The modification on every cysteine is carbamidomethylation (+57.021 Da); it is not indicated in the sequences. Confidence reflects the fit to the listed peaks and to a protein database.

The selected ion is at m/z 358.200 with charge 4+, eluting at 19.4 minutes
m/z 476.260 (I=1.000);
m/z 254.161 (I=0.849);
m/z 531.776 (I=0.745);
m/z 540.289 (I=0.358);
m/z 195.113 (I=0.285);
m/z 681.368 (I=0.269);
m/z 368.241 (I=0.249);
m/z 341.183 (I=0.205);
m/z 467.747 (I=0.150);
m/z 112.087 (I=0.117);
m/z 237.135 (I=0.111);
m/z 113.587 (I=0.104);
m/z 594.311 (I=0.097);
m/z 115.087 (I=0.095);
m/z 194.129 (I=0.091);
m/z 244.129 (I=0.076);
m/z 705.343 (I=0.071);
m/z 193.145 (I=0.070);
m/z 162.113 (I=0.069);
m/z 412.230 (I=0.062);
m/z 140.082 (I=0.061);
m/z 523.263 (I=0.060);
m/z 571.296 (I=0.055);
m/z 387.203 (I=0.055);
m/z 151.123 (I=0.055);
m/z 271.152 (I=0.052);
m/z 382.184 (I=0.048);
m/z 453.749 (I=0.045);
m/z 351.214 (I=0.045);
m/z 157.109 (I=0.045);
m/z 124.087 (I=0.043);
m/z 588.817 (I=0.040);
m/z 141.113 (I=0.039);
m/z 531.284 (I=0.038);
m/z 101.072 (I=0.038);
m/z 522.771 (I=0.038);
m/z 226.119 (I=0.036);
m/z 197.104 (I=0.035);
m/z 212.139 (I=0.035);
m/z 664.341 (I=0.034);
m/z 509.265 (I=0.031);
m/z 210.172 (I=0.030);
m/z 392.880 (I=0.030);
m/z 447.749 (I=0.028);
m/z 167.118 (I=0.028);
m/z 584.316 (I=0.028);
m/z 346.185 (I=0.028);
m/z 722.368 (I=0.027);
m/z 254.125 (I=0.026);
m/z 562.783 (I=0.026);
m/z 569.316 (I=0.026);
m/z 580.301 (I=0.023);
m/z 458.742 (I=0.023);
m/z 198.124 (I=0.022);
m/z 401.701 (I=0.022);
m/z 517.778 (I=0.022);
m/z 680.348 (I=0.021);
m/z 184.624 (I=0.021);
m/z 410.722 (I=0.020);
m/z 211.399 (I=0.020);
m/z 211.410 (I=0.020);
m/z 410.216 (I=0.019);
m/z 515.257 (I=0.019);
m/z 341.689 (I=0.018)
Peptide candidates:
* RPPQGGRPSRPPQ (prob. 99%)
Chemical formula: C60H100N24O17 | Calculated mass: 1428.7698 Da | Explained intensity: 71% | Backbone bonds with an ion: 8 of 12 | Observed mass: 1428.771 Da | Order taken from the database: R1-P2, G6-R7, S9-R10, P12-Q13
Peak labels: y9++ at 476.260 | b2 at 254.161 | y10-NH3++ at 531.776 | y10++ at 540.289 | int. PP at 195.113 | y6 at 681.368 | y3 at 341.183 | y9-NH3++ at 467.747 | imm R-NH3 at 112.087 | b2-NH3 at 237.135 | y2 at 244.129 | int. GGR at 271.152 | b3 at 351.214 | y11++ at 588.817 | y10-H2O++ at 531.284 | imm Q at 101.072 | y2-H2O at 226.119 | y6-NH3 at 664.341 | y11+++ at 392.880 | y8++ at 447.749 | int. PP-CO at 167.118 | y5 at 584.316 | y11-NH3++ at 580.301 | b9-NH3++ at 458.742 | y7-NH3++ at 410.722

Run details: Species sampled: Homo sapiens. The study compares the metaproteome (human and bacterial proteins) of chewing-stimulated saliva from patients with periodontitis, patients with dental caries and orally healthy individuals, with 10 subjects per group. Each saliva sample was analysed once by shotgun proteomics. Note that fragmentation was by HCD.